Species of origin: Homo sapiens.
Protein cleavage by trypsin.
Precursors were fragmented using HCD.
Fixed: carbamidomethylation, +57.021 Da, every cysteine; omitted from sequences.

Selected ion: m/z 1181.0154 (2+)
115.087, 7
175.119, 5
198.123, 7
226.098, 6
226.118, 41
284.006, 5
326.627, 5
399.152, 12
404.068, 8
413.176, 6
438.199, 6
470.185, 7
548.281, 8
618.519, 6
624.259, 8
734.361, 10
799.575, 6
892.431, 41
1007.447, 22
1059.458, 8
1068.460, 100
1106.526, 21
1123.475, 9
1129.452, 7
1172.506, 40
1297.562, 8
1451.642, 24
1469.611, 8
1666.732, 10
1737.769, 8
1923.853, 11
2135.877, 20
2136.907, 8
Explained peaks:
  175.119 y1 +R
  548.281 y6
  734.361 y7 +W
  892.431 y9 +GT
  1007.447 y10 +D
  1106.526 y11 +V
  1451.642 y14 +TED
  1666.732 y16 +SQ
  1737.769 y17 +A
  1923.853 y19 +GE
  1068.460 y21^2 +PD
  226.118 b2 +PQ
  438.199 b4 +PD
  624.259 b6 +GE
  1469.611 b14
  1059.458 y21-18^2
  198.123 a2
  1172.506 parent-17^2
  399.152 internal PDGE
Possible identities:
1. PQPDGEASQTEDVDGTWGSSAAR	almost certain
PTMs: none
Chemical formula: C96H145N29O41
Calculated mass: 2360.0153 Da
Share of listed intensity explained: 78%
Taxon: Homo sapiens
Observed mass: 2360.016 Da
Residues whose order the peaks leave open: P1-Q2, P3-D4, G5-E6, S8-Q9, T10-D12, G15-T16, G18-A22